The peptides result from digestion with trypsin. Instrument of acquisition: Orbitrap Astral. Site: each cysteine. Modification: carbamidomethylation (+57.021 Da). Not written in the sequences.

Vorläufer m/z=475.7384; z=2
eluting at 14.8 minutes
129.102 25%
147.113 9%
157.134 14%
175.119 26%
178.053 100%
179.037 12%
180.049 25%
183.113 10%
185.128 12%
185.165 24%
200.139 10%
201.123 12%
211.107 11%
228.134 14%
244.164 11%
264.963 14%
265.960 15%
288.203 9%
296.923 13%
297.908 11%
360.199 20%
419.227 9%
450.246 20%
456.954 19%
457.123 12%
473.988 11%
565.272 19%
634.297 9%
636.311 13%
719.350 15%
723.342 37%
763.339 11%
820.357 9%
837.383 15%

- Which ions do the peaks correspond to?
  175.119 -> y1+ +R; 450.246 -> y3+ +FQ; 565.272 -> y4+ +D; 636.311 -> y5+ +A; 723.342 -> y6+ +S; 837.383 -> y7+ +N; 228.134 -> b2+ +LN; 820.357 -> y7-NH3+; 211.107 -> b2-NH3+; 200.139 -> a2+

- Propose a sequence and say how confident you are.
  LNSADFQR
Reliability: secure, 99%

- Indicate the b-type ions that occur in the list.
  b2.

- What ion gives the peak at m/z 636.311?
  The peak at m/z 636.311 comes from y5+, that is, the last 5 residues (ADFQR), charge 1+.

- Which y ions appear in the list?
  y1, y3, y4, y5, y6 and y7.